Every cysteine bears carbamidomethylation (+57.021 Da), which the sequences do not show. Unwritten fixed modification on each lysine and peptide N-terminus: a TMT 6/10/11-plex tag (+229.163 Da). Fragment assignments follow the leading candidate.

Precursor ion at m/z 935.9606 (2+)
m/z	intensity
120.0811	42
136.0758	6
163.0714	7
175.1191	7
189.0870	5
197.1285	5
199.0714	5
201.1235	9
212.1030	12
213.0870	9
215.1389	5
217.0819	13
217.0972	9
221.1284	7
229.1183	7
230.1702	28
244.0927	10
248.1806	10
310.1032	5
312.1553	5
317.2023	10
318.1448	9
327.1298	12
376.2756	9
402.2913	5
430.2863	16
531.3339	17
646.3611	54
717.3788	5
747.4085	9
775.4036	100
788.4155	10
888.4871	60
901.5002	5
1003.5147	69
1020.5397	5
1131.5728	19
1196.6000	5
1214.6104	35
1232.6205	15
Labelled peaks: 163.0714 -> y2 | 317.2023 -> b1 | 430.2863 -> b2 | 531.3339 -> b3 | 646.3611 -> b4 | 775.4036 -> b5 | 888.4871 -> b6 | 1003.5147 -> b7 | 1131.5728 -> b8 | 1232.6205 -> b9 | 1214.6104 -> b9-H2O | 402.2913 -> a2 | 747.4085 -> a5 | 189.0870 -> int(TD-CO) | 197.1285 -> int(IT-H2O) | 199.0714 -> int(TD-H2O) | 201.1235 -> int(LS) | 215.1389 -> int(IT) | 217.0819 -> int(TD) | 229.1183 -> int(LD) | 244.0927 -> int(DQ) | 120.0811 -> immonium F | 230.1702 -> intact tag
Suggested sequence: SITDELDQTFSELSG - firm, 99%
Mods: only the fixed ones | Formula: C77[13C]4H128N17[15N]O32 | Calculated monoisotopic mass: 1869.9047 Da | Precursor mass error: +1.1 ppm | Intensity explained: 81% | Backbone bonds with an ion: 10 of 14 | Peptide ends: one end was not made by the enzyme | Order not shown by the fragments: F10-L13, S14-G15

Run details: The sample: organism: Eulimnogammarus verrucosus; material: whole body; mixed conditions: heat shock (24.6 °C, 24 h), control 6 °C before and after exposition, pooled reference. Enzymatic digestion was performed using trypsin. The data come from Q Exactive. Processing: isotope clusters collapsed and converted to charge 1; other peaks left as measured.